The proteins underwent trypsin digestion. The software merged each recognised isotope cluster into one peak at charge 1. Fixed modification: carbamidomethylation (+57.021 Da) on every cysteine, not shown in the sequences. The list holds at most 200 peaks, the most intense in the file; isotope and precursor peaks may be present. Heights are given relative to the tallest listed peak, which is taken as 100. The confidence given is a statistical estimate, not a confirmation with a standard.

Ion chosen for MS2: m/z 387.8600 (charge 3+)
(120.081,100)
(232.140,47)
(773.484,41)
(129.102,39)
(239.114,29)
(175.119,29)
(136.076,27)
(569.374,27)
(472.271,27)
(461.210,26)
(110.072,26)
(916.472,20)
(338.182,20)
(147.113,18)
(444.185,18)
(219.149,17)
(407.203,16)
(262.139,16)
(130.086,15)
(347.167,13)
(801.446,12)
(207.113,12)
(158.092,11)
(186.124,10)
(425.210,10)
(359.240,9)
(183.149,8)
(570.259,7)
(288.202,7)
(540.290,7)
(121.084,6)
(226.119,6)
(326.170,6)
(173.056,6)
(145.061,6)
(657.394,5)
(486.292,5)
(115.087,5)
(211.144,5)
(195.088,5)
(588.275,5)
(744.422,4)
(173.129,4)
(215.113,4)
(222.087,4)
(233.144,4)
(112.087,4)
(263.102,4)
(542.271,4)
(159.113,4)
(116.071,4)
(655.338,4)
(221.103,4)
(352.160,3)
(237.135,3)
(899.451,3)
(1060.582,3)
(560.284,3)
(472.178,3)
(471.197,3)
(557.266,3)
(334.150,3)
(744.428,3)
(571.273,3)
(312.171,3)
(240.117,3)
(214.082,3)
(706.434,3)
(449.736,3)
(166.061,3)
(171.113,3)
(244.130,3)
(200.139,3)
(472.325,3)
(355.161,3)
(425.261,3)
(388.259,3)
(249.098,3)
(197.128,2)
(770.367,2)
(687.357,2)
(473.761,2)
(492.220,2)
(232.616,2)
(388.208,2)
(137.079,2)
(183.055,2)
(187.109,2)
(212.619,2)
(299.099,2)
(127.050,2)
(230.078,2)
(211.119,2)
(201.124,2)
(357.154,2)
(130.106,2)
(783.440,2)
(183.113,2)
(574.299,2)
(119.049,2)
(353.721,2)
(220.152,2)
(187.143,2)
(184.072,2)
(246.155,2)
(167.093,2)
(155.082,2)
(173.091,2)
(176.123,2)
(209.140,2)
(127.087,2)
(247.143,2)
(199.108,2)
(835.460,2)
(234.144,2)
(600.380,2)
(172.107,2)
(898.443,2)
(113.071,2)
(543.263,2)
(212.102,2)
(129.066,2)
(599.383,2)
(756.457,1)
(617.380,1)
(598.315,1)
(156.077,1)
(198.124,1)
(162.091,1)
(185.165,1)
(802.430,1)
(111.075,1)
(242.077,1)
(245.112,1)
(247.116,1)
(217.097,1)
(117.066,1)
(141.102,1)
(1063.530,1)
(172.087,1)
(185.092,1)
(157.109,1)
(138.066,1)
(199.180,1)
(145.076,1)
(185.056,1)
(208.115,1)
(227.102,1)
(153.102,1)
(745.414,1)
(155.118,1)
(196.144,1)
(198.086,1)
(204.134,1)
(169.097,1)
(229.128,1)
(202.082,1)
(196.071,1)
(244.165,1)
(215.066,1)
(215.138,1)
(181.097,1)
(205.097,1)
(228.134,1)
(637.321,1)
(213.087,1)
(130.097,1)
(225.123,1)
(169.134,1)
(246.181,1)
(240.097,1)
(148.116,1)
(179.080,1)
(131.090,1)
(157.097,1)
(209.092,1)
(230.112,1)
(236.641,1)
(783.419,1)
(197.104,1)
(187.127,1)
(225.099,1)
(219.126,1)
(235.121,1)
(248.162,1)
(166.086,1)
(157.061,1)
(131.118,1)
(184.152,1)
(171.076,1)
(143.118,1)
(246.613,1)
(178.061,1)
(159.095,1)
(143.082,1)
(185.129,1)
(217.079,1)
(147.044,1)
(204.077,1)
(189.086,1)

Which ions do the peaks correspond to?
- Imm-H, 110.072
- Imm-H M+1, 111.075
- Imm-R-NH3, 112.087
- Imm-Y, 136.076
- Imm-Y M+1, 137.079
- y1-H2O, 157.109
- y1-NH3, 158.092
- y1-NH3 M+1, 159.095
- y1, 175.119
- y1 M+1, 176.123
- a2, 211.119
- y2-NH3, 215.113
- b2-H2O, 221.103
- y2, 232.140
- y2 M+1, 233.144
- y2 M+2, 234.144
- b2, 239.114
- b2 M+1, 240.117
- b3, 338.182
- y3, 347.167
- b4-H2O, 407.203
- b4, 425.210
- y4-NH3, 444.185
- y4, 461.210
- y5-NH3, 557.266
- a5, 560.284
- y5, 574.299
- b5, 588.275

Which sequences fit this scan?
THVSYLNDGR
Assignment confidence: 99%

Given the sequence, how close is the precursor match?
Theoretical m/z = 387.8598, thus error = +0.6 ppm.

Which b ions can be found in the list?
b2, b3, b4 and b5.